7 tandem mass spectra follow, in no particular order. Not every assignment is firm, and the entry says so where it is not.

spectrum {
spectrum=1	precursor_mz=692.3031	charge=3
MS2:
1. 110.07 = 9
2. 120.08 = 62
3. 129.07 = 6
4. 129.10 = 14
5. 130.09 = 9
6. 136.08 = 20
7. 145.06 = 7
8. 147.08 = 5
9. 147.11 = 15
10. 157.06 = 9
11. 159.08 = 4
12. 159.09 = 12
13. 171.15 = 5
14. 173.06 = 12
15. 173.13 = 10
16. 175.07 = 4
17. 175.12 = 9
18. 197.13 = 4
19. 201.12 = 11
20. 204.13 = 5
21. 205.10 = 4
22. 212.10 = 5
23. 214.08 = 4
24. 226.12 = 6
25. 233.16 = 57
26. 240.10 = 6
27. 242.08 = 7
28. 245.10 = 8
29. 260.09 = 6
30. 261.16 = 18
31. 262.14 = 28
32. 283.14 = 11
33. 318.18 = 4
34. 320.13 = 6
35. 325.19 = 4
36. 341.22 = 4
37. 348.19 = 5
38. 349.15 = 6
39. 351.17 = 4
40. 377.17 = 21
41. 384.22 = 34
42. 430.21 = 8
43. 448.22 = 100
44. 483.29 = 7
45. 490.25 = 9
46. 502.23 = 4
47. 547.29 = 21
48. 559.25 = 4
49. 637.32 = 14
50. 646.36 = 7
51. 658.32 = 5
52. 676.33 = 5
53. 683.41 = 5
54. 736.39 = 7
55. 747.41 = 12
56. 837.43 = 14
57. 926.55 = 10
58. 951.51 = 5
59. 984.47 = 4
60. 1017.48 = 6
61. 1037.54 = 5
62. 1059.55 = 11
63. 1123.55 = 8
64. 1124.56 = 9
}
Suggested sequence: no reliable match
Neutral mass: 2073.887 Da

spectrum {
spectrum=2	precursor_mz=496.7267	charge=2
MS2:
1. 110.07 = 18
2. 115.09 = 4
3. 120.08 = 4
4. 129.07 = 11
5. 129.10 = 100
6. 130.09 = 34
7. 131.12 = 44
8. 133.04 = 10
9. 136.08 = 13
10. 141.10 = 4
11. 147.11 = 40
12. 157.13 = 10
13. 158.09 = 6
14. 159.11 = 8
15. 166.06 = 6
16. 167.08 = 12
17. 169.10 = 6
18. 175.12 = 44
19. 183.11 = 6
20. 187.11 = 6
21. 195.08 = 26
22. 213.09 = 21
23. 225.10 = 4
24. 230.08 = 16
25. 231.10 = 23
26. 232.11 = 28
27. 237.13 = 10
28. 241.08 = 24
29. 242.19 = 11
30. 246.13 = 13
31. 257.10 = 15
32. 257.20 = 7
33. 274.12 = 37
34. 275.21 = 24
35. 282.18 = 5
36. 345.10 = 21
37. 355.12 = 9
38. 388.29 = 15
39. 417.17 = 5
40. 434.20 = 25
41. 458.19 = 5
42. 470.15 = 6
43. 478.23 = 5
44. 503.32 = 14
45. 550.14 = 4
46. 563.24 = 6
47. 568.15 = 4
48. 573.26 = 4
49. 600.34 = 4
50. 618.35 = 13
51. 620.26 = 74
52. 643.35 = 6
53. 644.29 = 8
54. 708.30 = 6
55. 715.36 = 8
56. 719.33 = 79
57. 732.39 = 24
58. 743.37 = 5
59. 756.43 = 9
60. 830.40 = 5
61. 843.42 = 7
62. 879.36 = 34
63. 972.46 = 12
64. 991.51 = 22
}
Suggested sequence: none found
Neutral mass: 991.439 Da

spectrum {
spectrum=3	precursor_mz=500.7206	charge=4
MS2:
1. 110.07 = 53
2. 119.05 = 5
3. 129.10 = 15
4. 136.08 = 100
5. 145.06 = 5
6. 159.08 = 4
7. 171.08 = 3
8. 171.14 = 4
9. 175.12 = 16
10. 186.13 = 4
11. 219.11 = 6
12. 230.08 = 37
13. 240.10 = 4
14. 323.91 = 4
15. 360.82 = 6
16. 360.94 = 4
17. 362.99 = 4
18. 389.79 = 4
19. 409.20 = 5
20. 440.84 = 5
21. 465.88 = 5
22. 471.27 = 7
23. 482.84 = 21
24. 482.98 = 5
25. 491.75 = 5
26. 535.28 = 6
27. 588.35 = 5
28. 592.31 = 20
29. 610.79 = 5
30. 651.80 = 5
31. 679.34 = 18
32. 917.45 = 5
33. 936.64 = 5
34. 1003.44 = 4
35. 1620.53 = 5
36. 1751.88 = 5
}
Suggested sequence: YM(+15.99)TSAQM(+15.99)HTTHSGSSVSR - 0.90
Elemental formula: C79H126N26O31S2 | Matched intensity: 56% | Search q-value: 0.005 | Neutral mass: 1998.853 Da
Fragment annotation: 110.07: H immonium, 136.08: Y immonium, 145.06: SG internal, 159.08: SA internal, 175.12: y1, 535.28: y5, 592.31: y6, 651.80: y12^2, 679.34: y7, 917.45: y9

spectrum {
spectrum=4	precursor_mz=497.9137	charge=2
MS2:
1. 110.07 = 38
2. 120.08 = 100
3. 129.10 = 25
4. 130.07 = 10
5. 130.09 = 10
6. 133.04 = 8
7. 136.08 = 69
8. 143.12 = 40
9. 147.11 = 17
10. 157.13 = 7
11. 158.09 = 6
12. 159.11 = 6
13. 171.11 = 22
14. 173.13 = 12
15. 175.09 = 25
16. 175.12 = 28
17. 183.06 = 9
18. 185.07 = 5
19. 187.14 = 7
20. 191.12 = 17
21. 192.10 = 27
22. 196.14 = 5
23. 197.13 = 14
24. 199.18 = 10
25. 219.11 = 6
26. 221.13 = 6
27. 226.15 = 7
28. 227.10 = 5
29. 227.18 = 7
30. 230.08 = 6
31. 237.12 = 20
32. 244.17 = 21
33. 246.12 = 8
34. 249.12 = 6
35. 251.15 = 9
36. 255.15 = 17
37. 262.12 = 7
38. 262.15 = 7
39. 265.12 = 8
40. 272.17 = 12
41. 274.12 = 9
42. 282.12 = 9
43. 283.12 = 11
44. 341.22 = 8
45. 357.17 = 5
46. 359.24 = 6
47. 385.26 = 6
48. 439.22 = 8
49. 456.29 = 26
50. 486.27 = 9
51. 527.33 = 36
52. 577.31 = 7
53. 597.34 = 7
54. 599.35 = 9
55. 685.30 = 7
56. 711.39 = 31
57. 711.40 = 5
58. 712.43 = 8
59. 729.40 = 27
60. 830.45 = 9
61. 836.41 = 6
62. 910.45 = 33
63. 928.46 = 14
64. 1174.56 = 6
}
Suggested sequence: no reliable match
Neutral mass: 993.813 Da

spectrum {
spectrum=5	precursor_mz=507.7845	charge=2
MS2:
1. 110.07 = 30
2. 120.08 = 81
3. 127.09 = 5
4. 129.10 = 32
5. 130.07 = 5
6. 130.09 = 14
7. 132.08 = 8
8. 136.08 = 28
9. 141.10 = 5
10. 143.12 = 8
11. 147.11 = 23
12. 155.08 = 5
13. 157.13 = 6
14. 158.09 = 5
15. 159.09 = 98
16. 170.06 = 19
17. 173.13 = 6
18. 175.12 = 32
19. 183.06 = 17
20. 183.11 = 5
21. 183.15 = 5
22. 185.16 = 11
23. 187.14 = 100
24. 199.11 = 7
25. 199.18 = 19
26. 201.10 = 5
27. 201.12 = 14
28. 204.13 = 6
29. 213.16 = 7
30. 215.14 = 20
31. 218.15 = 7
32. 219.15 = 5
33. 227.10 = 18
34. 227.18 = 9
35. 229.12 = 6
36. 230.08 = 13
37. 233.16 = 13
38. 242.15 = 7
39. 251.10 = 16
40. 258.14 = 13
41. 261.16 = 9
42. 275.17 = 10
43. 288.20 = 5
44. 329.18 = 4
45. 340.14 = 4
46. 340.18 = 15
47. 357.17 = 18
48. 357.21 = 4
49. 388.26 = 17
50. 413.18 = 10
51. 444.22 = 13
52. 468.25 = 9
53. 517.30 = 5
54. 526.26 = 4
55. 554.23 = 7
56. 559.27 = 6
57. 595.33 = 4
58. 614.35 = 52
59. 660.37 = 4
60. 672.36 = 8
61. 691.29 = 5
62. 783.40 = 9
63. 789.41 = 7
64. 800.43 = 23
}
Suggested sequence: unassigned
Neutral mass: 1013.554 Da

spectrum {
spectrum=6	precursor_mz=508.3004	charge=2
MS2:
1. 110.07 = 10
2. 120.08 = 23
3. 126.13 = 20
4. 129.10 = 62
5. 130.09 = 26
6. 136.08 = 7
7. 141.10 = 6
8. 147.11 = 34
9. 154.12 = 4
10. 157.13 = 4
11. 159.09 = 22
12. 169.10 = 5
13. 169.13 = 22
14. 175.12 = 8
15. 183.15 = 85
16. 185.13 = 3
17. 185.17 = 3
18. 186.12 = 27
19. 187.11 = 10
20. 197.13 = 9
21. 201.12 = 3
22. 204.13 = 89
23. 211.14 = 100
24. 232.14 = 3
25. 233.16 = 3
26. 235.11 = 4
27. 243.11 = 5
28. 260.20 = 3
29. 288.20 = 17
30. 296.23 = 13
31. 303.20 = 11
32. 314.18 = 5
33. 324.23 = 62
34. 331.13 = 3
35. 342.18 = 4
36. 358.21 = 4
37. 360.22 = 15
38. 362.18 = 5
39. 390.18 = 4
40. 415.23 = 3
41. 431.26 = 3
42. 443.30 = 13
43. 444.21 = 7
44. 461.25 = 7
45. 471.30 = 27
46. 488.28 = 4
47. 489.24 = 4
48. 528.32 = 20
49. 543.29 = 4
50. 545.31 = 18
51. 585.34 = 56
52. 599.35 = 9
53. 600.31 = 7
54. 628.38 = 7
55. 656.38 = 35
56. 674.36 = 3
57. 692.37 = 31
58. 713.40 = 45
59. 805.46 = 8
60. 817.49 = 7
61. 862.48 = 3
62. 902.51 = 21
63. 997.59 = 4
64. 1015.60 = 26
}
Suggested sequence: unidentified
Neutral mass: 1014.586 Da

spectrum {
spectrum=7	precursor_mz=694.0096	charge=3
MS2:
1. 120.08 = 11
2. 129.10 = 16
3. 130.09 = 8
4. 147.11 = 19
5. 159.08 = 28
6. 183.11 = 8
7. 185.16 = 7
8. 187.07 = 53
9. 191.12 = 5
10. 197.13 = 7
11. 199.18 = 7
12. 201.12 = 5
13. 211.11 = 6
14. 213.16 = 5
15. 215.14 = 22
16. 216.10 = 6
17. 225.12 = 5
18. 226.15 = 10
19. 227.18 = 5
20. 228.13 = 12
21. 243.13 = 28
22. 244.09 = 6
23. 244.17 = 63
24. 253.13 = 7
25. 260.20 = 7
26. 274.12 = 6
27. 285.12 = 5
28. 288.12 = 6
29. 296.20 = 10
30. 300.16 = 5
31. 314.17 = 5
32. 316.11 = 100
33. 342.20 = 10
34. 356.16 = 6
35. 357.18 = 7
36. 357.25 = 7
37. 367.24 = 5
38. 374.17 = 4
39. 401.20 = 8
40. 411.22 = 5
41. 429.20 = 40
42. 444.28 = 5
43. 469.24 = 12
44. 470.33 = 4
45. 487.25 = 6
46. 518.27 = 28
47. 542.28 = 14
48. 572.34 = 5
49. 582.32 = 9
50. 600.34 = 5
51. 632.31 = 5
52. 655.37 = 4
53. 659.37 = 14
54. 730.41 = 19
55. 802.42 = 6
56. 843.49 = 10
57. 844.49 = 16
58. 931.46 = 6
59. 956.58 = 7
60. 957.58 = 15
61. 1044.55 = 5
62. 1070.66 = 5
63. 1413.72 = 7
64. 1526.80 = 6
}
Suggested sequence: not identified
Neutral mass: 2079.007 Da

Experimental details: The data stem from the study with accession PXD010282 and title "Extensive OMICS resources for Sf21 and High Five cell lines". Species listed for the study: Spodoptera frugiperda and Trichoplusia ni. Proteogenomic resource study building genome assemblies and gene predictions for the insect cell lines Sf21 (Spodoptera frugiperda) and High Five (Trichoplusia ni). Deep proteomes of each cell line were acquired to validate predicted genes; there is no experimental treatment. The enzyme used for digestion was trypsin. These are deconvoluted peaks, so an ion of higher charge, the precursor included, can appear at its 1+ m/z.